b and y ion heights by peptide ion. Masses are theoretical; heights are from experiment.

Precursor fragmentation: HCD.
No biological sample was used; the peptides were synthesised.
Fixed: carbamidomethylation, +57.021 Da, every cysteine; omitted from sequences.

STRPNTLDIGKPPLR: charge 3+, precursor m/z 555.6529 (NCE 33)
(175.119; 104) y1
(189.087; 16) b2
(241.658; 136) y4^2
(288.203; 8) y2
(305.705; 31) y5^2
(334.216; 20) y6^2
(345.188; 57) b3
(385.256; 98) y3
(385.711; 21) b7^2
(390.758; 86) y7^2
(443.225; 46) b8^2
(448.272; 15) y8^2
(482.309; 1000) y4
(504.814; 7) y9^2
(556.284; 55) b5
(592.325; 9) b11^2
(610.404; 72) y5
(640.852; 19) b12^2
(657.331; 182) b6
(660.885; 8) y12^2
(667.425; 394) y6
(770.416; 52) b7
(780.509; 76) y7
(885.442; 792) b8
(895.536; 155) y8
(998.527; 139) b9
(1055.548; 230) b10
(1183.643; 61) b11

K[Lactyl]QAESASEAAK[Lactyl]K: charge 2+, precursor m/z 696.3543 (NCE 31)
(147.113; 463) y1
(329.182; 1000) b2
(344.169; 12) b6^2
(347.229; 336) y2
(387.685; 12) b7^2
(400.219; 413) b3
(418.266; 283) y3
(487.725; 9) b9^2
(489.303; 252) y4
(529.262; 132) b4
(596.296; 2) y11^2
(616.294; 22) b5
(618.346; 93) y5
(623.302; 6) b11^2
(705.378; 203) y6
(774.363; 8) b7
(776.415; 115) y7
(863.447; 256) y8
(974.443; 24) b9
(992.490; 213) y9
(1063.527; 998) y10
(1191.585; 122) y11
(1245.596; 38) b11

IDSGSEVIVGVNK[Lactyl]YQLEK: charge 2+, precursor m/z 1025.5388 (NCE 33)
(147.113; 144) y1
(229.118; 260) b2
(276.155; 106) y2
(316.150; 217) b3
(373.172; 163) b4
(389.239; 181) y3
(460.204; 244) b5
(517.298; 304) y4
(589.246; 198) b6
(680.361; 327) y5
(688.315; 334) b7
(801.399; 71) b8
(880.477; 143) y6
(957.489; 40) b10
(994.520; 334) y7
(1093.589; 150) y8
(1150.610; 1000) y9
(1249.679; 690) y10
(1362.763; 470) y11
(1461.831; 198) y12
(1590.874; 55) y13

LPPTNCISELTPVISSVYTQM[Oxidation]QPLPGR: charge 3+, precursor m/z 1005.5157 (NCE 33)
(175.119; 372) y1
(211.144; 90) b2
(232.140; 103) y2
(329.193; 988) y3
(442.277; 62) y4
(539.330; 1000) y5
(653.335; 157) y11^2
(667.389; 262) y6
(945.493; 58) y17^2
(1451.228; 272) y26^2

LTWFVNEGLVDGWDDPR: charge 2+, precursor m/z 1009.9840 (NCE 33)
(175.119; 71) y1
(215.139; 21) b2
(272.172; 1000) y2
(387.199; 22) y3
(401.218; 44) b3
(502.226; 9) y4
(548.287; 26) b4
(647.355; 8) b5
(688.305; 7) y5
(745.326; 128) y6
(761.398; 3) b6
(860.353; 67) y7
(890.441; 5) b7
(947.462; 2) b8
(959.422; 53) y8
(1072.506; 20) y9
(1129.527; 104) y10
(1258.570; 37) y11
(1372.613; 98) y12
(1471.681; 50) y13
(1618.750; 26) y14
(1804.829; 3) y15

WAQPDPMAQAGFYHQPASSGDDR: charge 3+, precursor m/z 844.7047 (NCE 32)
(175.119; 1000) y1
(258.124; 338) b2
(290.146; 358) y2
(386.182; 375) b3
(402.678; 11) y8^2
(462.194; 62) y4
(483.235; 25) b4
(549.226; 54) y5
(616.768; 12) y11^2
(636.258; 19) y6
(707.295; 37) y7
(718.813; 11) y13^2
(754.332; 78) y14^2
(800.854; 7) b14^2
(804.348; 620) y8
(818.361; 181) y15^2
(826.355; 28) b7
(853.880; 158) y16^2
(919.400; 30) y17^2
(932.407; 125) y9
(967.926; 368) y18^2
(1025.440; 49) y19^2
(1025.451; 49) b9
(1069.466; 99) y10
(1073.966; 364) y20^2
(1121.984; 7) b21^2
(1153.510; 2) b11
(1173.514; 8) y22^2
(1179.498; 3) b22^2
(1232.529; 50) y11
(1379.597; 18) y12
(1436.619; 97) y13
(1507.656; 66) y14
(1635.715; 36) y15

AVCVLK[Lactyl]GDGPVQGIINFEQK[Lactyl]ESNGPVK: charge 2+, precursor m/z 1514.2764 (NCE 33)
(147.113; 143) y1
(171.113; 165) b2
(343.234; 280) y3
(400.255; 577) y4
(430.212; 573) b4
(514.298; 249) y5
(601.330; 1000) y6
(730.373; 522) y7
(930.479; 437) y16^2
(930.489; 437) y8
(1058.548; 455) y9
(1187.590; 304) y10
(1334.659; 299) y11
(1448.702; 386) y12
(1561.786; 288) y13
(1674.870; 206) y14
(1859.950; 206) y16

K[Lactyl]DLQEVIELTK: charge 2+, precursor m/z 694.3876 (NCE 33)
(147.113; 210) y1
(248.160; 347) y2
(316.150; 1000) b2
(361.245; 276) y3
(393.206; 9) b6^2
(429.234; 544) b3
(490.287; 389) y4
(514.269; 10) b8^2
(557.293; 92) b4
(603.371; 341) y5
(686.336; 104) b5
(702.440; 279) y6
(785.404; 85) b6
(831.482; 498) y7
(898.488; 26) b7
(959.541; 332) y8
(1027.531; 26) b8
(1072.625; 404) y9
(1187.652; 274) y10

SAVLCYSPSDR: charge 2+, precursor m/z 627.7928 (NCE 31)
(159.076; 456) b2
(175.119; 608) y1
(258.145; 808) b3
(290.146; 55) y2
(371.229; 201) b4
(442.682; 76) y7^2
(474.231; 334) y4
(499.224; 76) y8^2
(548.758; 16) y9^2
(561.263; 411) y5
(584.277; 13) y10^2
(724.326; 734) y6
(878.408; 3) b8
(884.357; 1000) y7
(997.441; 654) y8
(1096.509; 93) y9

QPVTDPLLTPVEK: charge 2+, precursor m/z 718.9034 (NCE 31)
(147.113; 352) y1
(226.119; 79) b2
(276.155; 212) y2
(325.187; 61) b3
(375.224; 21) y3
(448.776; 248) y8^2
(472.277; 1000) y4
(541.262; 72) b5
(573.324; 280) y5
(654.874; 7) y12^2
(686.408; 204) y6
(751.398; 38) b7
(799.492; 31) y7
(864.483; 23) b8
(896.545; 897) y8
(965.530; 44) b9
(1011.572; 152) y9
(1062.583; 8) b10
(1112.620; 144) y10
(1211.688; 29) y11
(1290.694; 9) b12
(1308.741; 11) y12

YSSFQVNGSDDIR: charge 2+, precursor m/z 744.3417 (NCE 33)
(175.119; 339) y1
(251.103; 155) b2
(288.203; 922) y2
(338.135; 63) b3
(403.230; 161) y3
(518.257; 39) y4
(605.289; 76) y5
(613.262; 35) b5
(662.310; 358) y6
(776.353; 1000) y7
(875.422; 884) y8
(1003.480; 512) y9
(1150.549; 176) y10
(1237.581; 205) y11
(1324.613; 69) y12

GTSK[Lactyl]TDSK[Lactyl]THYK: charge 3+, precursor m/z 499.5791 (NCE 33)
(147.113; 667) y1
(159.076; 557) b2
(274.645; 101) y4^2
(310.176; 527) y2
(418.219; 404) y6^2
(447.235; 501) y3
(475.733; 167) y7^2
(526.256; 433) y8^2
(548.283; 687) y4
(626.314; 214) y9^2
(669.830; 238) y10^2
(748.399; 290) y5
(835.431; 459) y6
(950.458; 520) y7
(1051.505; 1000) y8

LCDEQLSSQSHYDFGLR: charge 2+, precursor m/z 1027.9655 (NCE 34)
(175.119; 232) y1
(274.122; 277) b2
(288.203; 47) y2
(345.224; 141) y3
(389.149; 264) b3
(492.293; 865) y4
(518.192; 181) b4
(605.286; 29) y10^2
(607.320; 244) y5
(646.250; 163) b5
(648.802; 50) y11^2
(705.344; 29) y12^2
(759.334; 61) b6
(769.373; 18) y13^2
(770.383; 280) y6
(833.895; 25) y14^2
(891.408; 40) y15^2
(907.442; 303) y7
(971.423; 32) y16^2
(994.474; 428) y8
(1122.533; 199) y9
(1209.565; 546) y10
(1285.548; 27) b11
(1296.597; 1000) y11
(1409.681; 480) y12
(1448.611; 34) b12
(1537.739; 143) y13
(1563.638; 62) b13
(1666.782; 54) y14
(1781.809; 102) y15